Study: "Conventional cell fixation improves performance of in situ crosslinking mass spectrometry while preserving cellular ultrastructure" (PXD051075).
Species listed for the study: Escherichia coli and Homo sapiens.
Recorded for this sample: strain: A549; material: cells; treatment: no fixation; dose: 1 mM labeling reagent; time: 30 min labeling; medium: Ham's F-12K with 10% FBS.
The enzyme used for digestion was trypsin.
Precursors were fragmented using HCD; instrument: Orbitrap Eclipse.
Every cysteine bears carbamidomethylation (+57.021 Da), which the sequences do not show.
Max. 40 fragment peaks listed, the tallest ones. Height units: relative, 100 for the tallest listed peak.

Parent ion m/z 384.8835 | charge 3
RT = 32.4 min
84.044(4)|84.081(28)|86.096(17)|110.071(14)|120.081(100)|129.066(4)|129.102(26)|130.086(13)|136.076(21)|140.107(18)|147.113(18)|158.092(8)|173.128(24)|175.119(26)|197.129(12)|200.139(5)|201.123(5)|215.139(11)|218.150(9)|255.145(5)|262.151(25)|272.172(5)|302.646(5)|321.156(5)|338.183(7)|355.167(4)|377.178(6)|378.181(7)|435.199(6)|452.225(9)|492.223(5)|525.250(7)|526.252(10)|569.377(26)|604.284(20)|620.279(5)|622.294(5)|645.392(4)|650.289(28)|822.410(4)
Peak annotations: 147.113 y1, 218.150 y2, 645.392 y6, 355.167 b6^2, 822.410 b7, 129.102 y1-H2O, 130.086 y1-NH3, 200.139 y2-H2O, 201.123 y2-NH3, 84.081 K-NH3 immonium, 86.096 L/I immonium, 110.071 H immonium
Hits: {"K[Propionyl]DAHSNLLAK": "likely, 65%", "[Propionyl]-KDAHSNLLAK": "long shot, 5%"}
Positional isomers that this scan does not fully resolve.